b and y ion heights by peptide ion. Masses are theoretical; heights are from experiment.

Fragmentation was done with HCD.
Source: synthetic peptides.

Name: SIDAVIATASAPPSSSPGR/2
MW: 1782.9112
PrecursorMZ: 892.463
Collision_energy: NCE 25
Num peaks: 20
316.150 1 b3
329.193 4 y3
387.187 6 b4
416.225 3 y4
486.256 11 b5
599.340 7 b6
670.377 8 b7
687.342 2 y7
771.425 4 b8
784.395 100 y8
842.462 6 b9
855.432 19 y9
929.494 4 b10
942.464 33 y10
1000.531 2 b11
1013.501 17 y11
1114.549 21 y12
1185.586 20 y13
1298.670 15 y14
1397.738 1 y15

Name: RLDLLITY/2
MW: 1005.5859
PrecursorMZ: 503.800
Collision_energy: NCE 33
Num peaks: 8
182.081 55 y1
283.129 56 y2
385.219 15 b3
413.263 7 b7 2+
498.303 28 b4
611.388 100 b5
724.472 82 b6
825.519 23 b7

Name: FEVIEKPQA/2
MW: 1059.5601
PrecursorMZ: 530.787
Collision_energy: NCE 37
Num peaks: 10
218.114 6 y2
277.118 88 b2
315.166 100 y3
343.198 2 y6 2+
376.187 9 b3
443.261 24 y4
572.304 21 y5
685.388 20 y6
784.456 15 y7
913.499 2 y8

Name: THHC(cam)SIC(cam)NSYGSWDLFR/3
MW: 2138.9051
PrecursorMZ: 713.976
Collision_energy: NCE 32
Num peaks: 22
175.119 25 y1
239.114 10 b2
312.121 7 b5 2+
322.187 7 y2
368.663 3 b6 2+
376.173 13 b3
435.271 22 y3
448.679 17 b7 2+
505.700 14 b8 2+
536.203 8 b4
549.216 18 b9 2+
550.298 20 y4
623.235 11 b5
659.259 1 b11 2+
823.410 21 y6
880.431 100 y7
896.350 8 b7
1010.393 4 b8
1043.495 33 y8
1097.425 5 b9
1130.526 15 y9
1244.569 7 y10

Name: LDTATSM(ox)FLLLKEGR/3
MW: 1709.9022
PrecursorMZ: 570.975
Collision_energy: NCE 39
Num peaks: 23
175.119 42 y1
181.095 2 y3 2+
229.118 59 b2
232.140 53 y2
301.685 3 y5 2+
330.166 12 b3
358.227 5 y6 2+
361.183 37 y3
414.769 7 y7 2+
488.303 9 y8 2+
489.278 66 y4
561.821 8 y9 2+
602.362 90 y5
605.337 12 y10 2+
655.860 10 y11 2+
715.446 100 y6
741.903 2 y13 2+
799.416 3 y14 2+
828.530 55 y7
975.599 52 y8
1122.634 5 y9
1209.666 5 y10
1310.714 2 y11

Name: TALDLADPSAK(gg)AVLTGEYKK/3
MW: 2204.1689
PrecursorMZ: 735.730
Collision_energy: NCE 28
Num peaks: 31
147.113 3 y1
173.092 47 b2
275.208 2 y2
286.176 9 b3
401.203 22 b4
438.271 4 y3
469.271 1 y8 2+
514.287 6 b5
567.314 3 y4
585.324 4 b6
624.335 8 y5
625.859 2 y10 2+
661.377 3 y11 2+
700.351 6 b7
704.893 2 y12 2+
725.383 14 y6
753.420 100 y13 2+
797.404 1 b8
810.933 26 y14 2+
838.467 16 y7
846.452 45 y15 2+
884.436 1 b9
902.994 33 y16 2+
937.535 10 y8
960.507 53 y17 2+
1008.572 15 y9
1017.049 36 y18 2+
1052.568 3 y19 2+
1250.710 4 y10
1321.747 2 y11
1505.832 6 y13

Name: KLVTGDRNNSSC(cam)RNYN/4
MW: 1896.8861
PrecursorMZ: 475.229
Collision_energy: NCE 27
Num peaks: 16
133.061 54 y1
242.186 8 b2
341.255 5 b3
362.528 8 b10 3+
391.539 14 b11 3+
442.751 11 b8 2+
496.916 8 b13 3+
499.773 86 b9 2+
534.930 65 b14 3+
543.289 30 b10 2+
566.268 14 y4
586.805 8 b11 2+
589.285 100 b15 3+
666.820 8 b12 2+
726.299 32 y5
813.331 16 y6

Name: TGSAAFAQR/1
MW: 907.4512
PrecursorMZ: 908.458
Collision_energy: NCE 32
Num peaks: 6
175.119 100 y1
303.178 23 y2
374.215 16 y3
388.183 42 b5
535.251 31 b6
592.320 15 y5

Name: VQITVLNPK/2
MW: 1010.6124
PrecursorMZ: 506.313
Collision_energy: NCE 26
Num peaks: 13
228.134 73 b2
244.166 7 y2
336.208 1 y6 2+
341.218 8 b3
358.208 7 y3
442.266 2 b4
456.779 4 y8 2+
471.293 11 y4
541.334 4 b5
570.361 9 y5
671.409 48 y6
784.493 100 y7
912.551 4 y8

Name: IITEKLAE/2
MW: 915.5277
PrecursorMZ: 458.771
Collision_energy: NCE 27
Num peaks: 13
148.060 5 y1
219.098 2 y2
227.175 28 b2
328.223 2 b3
345.687 2 y6 2+
402.229 2 y7 2+
460.277 8 y4
585.361 3 b5
589.319 7 y5
690.367 100 y6
698.445 1 b6
769.482 2 b7
803.451 14 y7

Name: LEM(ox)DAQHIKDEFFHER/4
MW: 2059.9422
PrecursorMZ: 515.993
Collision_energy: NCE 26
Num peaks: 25
175.119 3 y1
221.114 3 y3 2+
243.134 25 b2
294.648 1 y4 2+
304.162 3 y2
368.182 3 y5 2+
421.179 1 b7 2+
432.704 3 y6 2+
441.220 11 y3
453.226 4 y10 3+
519.592 15 y12 3+
554.265 11 y8 2+
557.934 21 y13 3+
588.289 8 y4
606.946 100 y14 3+
610.807 10 y9 2+
649.960 35 y15 3+
679.336 8 y10 2+
735.357 8 y5
743.365 1 y11 2+
778.884 8 y12 2+
836.397 10 y13 2+
841.351 1 b7
864.400 1 y6
979.427 4 y7

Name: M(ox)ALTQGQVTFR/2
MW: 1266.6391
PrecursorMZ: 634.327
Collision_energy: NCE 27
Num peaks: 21
175.119 6 y1
219.080 53 b2
322.187 6 y2
332.164 56 b3
418.225 2 y7 2+
423.235 18 y3
433.212 12 b4
468.749 3 y8 2+
522.303 10 y4
525.291 4 y9 2+
561.270 4 b5
618.292 1 b6
650.362 6 y5
707.383 52 y6
746.350 2 b7
835.442 41 y7
845.419 2 b8
936.490 100 y8
946.466 1 b9
1049.574 36 y9
1120.611 6 y10

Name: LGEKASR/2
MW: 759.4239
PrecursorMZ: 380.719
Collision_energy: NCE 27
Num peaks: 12
171.113 19 b2
175.119 5 y1
231.145 9 y4 2+
262.151 8 y2
295.666 10 y5 2+
300.155 5 b3
324.177 100 y6 2+
333.188 39 y3
461.283 39 y4
499.287 2 b5
590.326 24 y5
647.347 70 y6